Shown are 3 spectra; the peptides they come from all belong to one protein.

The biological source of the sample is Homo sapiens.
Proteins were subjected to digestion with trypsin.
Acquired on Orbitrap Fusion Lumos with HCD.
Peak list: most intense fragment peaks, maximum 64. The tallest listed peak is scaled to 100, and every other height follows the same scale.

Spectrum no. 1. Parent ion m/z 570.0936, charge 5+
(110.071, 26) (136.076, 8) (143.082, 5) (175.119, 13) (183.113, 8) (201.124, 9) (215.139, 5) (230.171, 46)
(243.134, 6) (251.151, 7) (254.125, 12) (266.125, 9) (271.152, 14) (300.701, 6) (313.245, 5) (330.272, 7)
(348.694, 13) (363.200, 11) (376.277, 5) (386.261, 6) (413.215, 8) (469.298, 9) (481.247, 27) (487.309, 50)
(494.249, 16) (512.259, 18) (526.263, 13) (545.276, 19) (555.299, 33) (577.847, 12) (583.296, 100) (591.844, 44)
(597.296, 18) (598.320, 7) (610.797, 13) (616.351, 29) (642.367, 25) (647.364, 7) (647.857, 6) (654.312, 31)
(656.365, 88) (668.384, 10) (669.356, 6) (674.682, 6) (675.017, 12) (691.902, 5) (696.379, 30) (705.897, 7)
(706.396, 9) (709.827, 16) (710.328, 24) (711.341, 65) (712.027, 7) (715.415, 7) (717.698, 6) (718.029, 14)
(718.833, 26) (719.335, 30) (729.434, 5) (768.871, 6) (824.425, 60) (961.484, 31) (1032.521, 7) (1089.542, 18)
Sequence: NRPGSALEK[+229.1629]EVESMGAHLNAYSTR (very strong)
Annotation: 110.07 -> imm. H; 136.08 -> imm. Y; 175.12 -> y1; 215.14 -> internal LE-28; 230.17 -> intact tag; 243.13 -> internal LE; 251.15 -> internal HL; 254.13 -> b2-17; 266.13 -> internal GAH; 271.15 -> b2; 348.69 -> b7^2; 363.20 -> y3; 413.22 -> b8^2; 469.30 -> internal EK[+229.1629]-18; 481.25 -> y8^2; 487.31 -> internal EK[+229.1629]; 494.25 -> b5-18; 512.26 -> b5; 526.26 -> y4; 545.28 -> y10^2; 555.30 -> a6; 583.30 -> b6; 591.84 -> b9^2; 597.30 -> y5; 610.80 -> y11^2; 616.35 -> internal EK[+229.1629]E; 647.36 -> b10-18^2; 647.86 -> b10-17^2; 654.31 -> y12^2; 656.37 -> b10^2; 668.38 -> a7; 674.68 -> y16^3; 675.02 -> b17^3; 696.38 -> b7; 705.90 -> b11^2; 706.40 -> b11^2 isotope; 709.83 -> y13-18^2; 710.33 -> y13-18^2 isotope; 711.34 -> y6; 715.42 -> internal EK[+229.1629]EV; 717.70 -> y17^3; 718.03 -> y17^3 isotope; 718.83 -> y13^2; 719.34 -> y13^2 isotope; 729.43 -> internal LEK[+229.1629]E; 824.43 -> y7; 961.48 -> y8; 1032.52 -> y9; 1089.54 -> y10

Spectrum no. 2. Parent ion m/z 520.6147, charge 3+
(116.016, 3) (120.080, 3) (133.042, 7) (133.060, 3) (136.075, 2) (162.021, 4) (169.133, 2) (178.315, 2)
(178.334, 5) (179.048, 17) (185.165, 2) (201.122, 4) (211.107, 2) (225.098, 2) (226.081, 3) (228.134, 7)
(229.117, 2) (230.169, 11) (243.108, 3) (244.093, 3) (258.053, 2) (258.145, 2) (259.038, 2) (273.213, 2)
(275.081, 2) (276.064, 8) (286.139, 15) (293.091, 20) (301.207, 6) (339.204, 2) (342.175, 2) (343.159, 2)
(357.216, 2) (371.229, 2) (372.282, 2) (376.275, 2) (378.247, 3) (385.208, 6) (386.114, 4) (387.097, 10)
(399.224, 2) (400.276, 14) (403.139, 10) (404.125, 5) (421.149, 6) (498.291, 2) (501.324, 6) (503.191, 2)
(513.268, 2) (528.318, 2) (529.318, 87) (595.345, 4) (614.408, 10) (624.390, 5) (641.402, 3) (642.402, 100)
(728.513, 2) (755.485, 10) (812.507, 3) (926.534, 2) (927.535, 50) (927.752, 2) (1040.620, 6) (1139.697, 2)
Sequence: [+229.1629]-AVELLGDIVQNC[+57.0215] (very strong)
Annotation: 133.04 -> imm. C(cam); 179.05 -> y1; 201.12 -> internal VE-28; 211.11 -> internal VE-18; 228.13 -> internal VQ; 229.12 -> internal VE; 230.17 -> intact tag; 243.11 -> internal QN; 273.21 -> a1; 275.08 -> y2-18; 276.06 -> y2-17; 286.14 -> internal LGD; 293.09 -> y2; 301.21 -> b1; 342.18 -> internal VQN; 372.28 -> a2; 385.21 -> internal GDIV; 399.22 -> internal LLGD; 400.28 -> b2; 403.14 -> y3-18; 404.13 -> y3-17; 421.15 -> y3; 501.32 -> a3; 503.19 -> y4-17; 529.32 -> b3; 614.41 -> a4; 624.39 -> b4-18; 642.40 -> b4; 755.49 -> b5; 812.51 -> b6; 927.54 -> b7; 1040.62 -> b8

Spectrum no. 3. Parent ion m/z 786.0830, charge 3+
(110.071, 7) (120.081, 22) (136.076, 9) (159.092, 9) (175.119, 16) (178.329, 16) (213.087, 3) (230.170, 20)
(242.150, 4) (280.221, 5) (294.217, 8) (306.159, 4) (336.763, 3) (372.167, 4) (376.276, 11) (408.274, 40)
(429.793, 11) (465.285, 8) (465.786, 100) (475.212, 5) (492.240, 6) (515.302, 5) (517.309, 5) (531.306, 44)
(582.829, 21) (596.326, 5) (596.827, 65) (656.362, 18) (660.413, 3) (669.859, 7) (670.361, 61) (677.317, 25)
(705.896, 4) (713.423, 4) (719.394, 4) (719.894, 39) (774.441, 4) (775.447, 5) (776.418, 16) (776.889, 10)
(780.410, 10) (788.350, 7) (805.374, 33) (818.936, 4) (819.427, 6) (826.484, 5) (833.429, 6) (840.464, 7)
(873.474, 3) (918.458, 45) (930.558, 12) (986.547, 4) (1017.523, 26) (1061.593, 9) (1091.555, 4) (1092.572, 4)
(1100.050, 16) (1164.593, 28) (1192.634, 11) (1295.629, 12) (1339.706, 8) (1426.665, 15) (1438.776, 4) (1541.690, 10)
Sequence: [+229.1629]-K[+229.1629]IDDMMFVLQGQWMR (very strong)
Annotation: 120.08 -> imm. F; 159.09 -> imm. W; 175.12 -> y1; 230.17 -> intact tag; 242.15 -> internal LQ; 294.22 -> b1^2; 306.16 -> y2; 372.17 -> internal GQW; 408.27 -> b3^2; 465.79 -> b4^2; 475.21 -> y3-17; 492.24 -> y3; 531.31 -> b5^2; 596.83 -> b6^2; 670.36 -> b7^2; 677.32 -> y5; 719.89 -> b8^2; 780.41 -> p-17^3; 788.35 -> y6-17; 805.37 -> y6; 840.46 -> b10^2; 918.46 -> y7; 930.56 -> b4; 1017.52 -> y8; 1061.59 -> b5; 1091.56 -> b14^2; 1164.59 -> y9; 1192.63 -> b6; 1295.63 -> y10; 1339.71 -> b7; 1426.67 -> y11; 1438.78 -> b8; 1541.69 -> y12

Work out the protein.
Cytochrome b-c1 complex subunit 1, mitochondrial (UQCRC1, P31930).

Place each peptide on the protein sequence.
NRPGSALEKEVESMGAHLNAYSTR (103-126), AVELLGDIVQNC (143-154), KIDDMMFVLQGQWMR (364-378).

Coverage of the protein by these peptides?
Coverage = 51/480 residues = 11%.